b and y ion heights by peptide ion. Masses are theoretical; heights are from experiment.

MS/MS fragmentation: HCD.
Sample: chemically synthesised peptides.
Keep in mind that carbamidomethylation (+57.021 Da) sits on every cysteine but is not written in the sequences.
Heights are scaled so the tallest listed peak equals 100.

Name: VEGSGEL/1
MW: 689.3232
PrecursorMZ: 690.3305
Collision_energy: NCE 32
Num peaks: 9
132.102 9 y1
229.118 100 b2
261.145 18 y2
286.140 64 b3
373.172 28 b4
405.198 15 y4
430.193 31 b5
462.219 35 y5
559.236 35 b6

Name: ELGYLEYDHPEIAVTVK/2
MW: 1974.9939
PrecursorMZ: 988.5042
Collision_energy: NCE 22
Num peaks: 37
147.113 30 y1
243.134 12 b2
246.181 23 y2
300.155 15 b3
347.229 65 y3
446.297 16 y4
463.219 33 b4
517.334 21 y5
576.303 21 b5
630.419 13 y6
700.856 18 y12 2+
705.345 36 b6
730.341 10 b12 2+
757.398 48 y13 2+
765.859 16 b13 2+
815.393 9 b14 2+
838.930 15 y14 2+
856.514 100 y8
865.917 25 b15 2+
867.441 83 y15 2+
868.409 13 b7
915.451 8 b16 2+
923.983 15 y16 2+
983.436 39 b8
993.573 78 y9
1108.600 48 y10
1120.495 61 b9
1271.663 53 y11
1346.590 8 b11
1400.706 49 y12
1459.674 21 b12
1513.790 29 y13
1530.711 11 b13
1629.780 34 b14
1730.827 15 b15
1733.875 5 y15
1829.896 11 b16

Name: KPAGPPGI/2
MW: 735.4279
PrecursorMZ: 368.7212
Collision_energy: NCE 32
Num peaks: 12
132.102 38 y1
189.123 3 y2
226.155 7 b2
274.663 3 b6 2+
286.176 26 y3
297.192 9 b3
354.214 100 b4
383.229 10 y4
440.250 2 y5
451.266 68 b5
548.319 3 b6
605.341 47 b7

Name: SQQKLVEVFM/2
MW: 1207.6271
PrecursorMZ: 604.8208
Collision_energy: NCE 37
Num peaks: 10
150.058 90 y1
216.098 36 b2
297.127 100 y2
344.156 29 b3
407.227 4 b7 2+
472.251 13 b4
585.336 38 b5
684.404 37 b6
813.446 68 b7
912.515 29 b8

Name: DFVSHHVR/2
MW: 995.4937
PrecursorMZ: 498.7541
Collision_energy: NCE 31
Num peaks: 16
175.119 27 y1
263.103 60 b2
274.187 13 y2
274.656 19 y4 2+
318.172 30 y5 2+
362.171 9 b3
367.706 48 y6 2+
411.246 34 y3
441.241 28 y7 2+
449.203 2 b4
548.305 32 y4
586.262 4 b5
635.337 100 y5
723.321 4 b6
734.406 45 y6
822.389 4 b7

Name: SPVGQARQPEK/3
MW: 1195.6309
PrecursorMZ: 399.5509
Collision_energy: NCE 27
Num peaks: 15
147.113 10 y1
185.092 14 b2
284.160 3 b3
364.706 1 y6 2+
373.208 5 y3
412.722 2 b8 2+
428.735 3 y7 2+
457.246 75 y8 2+
506.780 100 y9 2+
525.770 1 b10 2+
555.307 26 y10 2+
657.368 2 y5
728.405 4 y6
856.464 1 y7
913.485 5 y8

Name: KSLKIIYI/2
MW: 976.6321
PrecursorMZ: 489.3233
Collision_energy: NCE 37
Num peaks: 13
132.102 67 y1
216.134 10 b2
285.702 6 b5 2+
295.165 100 y2
329.218 46 b3
342.244 6 b6 2+
457.313 54 b4
570.397 54 b5
649.428 6 y5
683.481 38 b6
762.512 2 y6
846.545 17 b7
849.544 6 y7

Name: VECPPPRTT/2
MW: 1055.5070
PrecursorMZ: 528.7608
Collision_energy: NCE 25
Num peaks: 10
229.118 16 b2
286.164 5 y5 2+
334.690 22 y6 2+
389.149 45 b3
414.705 83 y7 2+
474.267 3 y4
479.227 3 y8 2+
571.320 15 y5
668.373 100 y6
828.403 19 y7

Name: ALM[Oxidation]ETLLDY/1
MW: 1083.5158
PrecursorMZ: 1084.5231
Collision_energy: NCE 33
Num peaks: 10
182.081 5 y1
185.128 24 b2
297.108 8 y2
332.164 100 b3
410.192 8 y3
461.206 51 b4
562.254 98 b5
675.338 62 b6
788.422 13 b7
903.449 6 b8

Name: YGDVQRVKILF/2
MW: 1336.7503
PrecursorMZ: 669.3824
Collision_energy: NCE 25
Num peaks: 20
166.086 10 y1
221.092 3 b2
279.170 21 y2
336.119 9 b3
392.254 4 y3
435.187 2 b4
473.759 13 b8 2+
501.827 9 y8 2+
520.349 4 y4
530.301 75 b9 2+
559.340 3 y9 2+
563.246 2 b5
586.843 100 b10 2+
587.851 3 y10 2+
719.347 5 b6
775.519 4 y6
818.416 11 b7
903.577 7 y7
946.510 29 b8
1059.595 22 b9

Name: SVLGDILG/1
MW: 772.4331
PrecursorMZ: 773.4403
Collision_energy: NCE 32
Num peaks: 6
187.108 87 b2
189.123 29 y2
300.192 50 b3
357.213 15 b4
472.240 100 b5
585.324 40 b6